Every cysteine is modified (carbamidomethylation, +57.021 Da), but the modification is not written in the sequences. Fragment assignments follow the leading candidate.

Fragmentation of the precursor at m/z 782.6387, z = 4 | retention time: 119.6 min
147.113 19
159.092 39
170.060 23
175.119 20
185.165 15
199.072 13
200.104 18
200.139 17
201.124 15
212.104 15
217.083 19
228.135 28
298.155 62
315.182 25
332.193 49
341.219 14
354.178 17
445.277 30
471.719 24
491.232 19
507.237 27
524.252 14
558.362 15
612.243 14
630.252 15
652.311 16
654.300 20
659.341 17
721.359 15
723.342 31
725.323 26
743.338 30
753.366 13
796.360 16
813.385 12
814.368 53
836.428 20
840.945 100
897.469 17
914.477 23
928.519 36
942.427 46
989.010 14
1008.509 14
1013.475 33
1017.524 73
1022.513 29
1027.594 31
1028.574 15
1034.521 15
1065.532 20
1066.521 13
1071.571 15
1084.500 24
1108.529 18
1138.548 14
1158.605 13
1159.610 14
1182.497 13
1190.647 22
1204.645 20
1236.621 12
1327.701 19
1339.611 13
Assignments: y(17)(2+) = 840.945, b(7) = 814.368, y(3) = 332.193, b(8) = 942.427, y(10) = 928.519, b(9) = 1013.475, y(11) = 1027.594, y(4) = 445.277, b(6) = 743.338, y(20)(2+) = 1022.513, b(9)(2+) = 507.237, b(6)-H2O = 725.323, b(10) = 1084.500, b(8)(2+) = 471.719, y(18)(2+) = 914.477, y(12) = 1190.647, int. PGAQHY = 654.300, y(13) = 1327.701, y(1) = 147.113, int. PGAQH = 491.232, int. SE = 217.083, int. AQ = 200.104, int. PGAQ = 354.178, b(7)-H2O = 796.360, y(5) = 558.362, b(5) = 630.252, b(5)-H2O = 612.243, int. SE-H2O = 199.072
Proposed peptide: ETFHDIAQAASEFPGAQHYVGGNAALIGQK
P(correct): 99%
Calculated monoisotopic mass: 3126.5159 Da
Backbone bonds with an ion: 16 of 29
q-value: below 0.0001
Species: Rattus norvegicus
Residues the ladder does not order: E1-D5, S11-E12, P14-Q17, G21-A25, G28-Q29
Apparently also in the isolation window: ASYGVEDPEYAVTQLAQTTM[+15.9949]R [z=3] - y(1) = 175.119, y(4) = 524.252, y(5) = 652.311, y(6) = 723.342, y(7) = 836.428, y(9) = 1065.532, b(11) = 1182.497

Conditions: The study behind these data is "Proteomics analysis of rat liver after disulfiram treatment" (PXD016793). This one is from Rattus norvegicus. Conditions of this sample: strain: Sprague-Dawley; material: liver; treatment: disulfiram; dose: 100 mg/kg body weight; medium: standard diet; time: 12 weeks. Enzyme used for proteolysis: trypsin. Acquired on Q Exactive with HCD.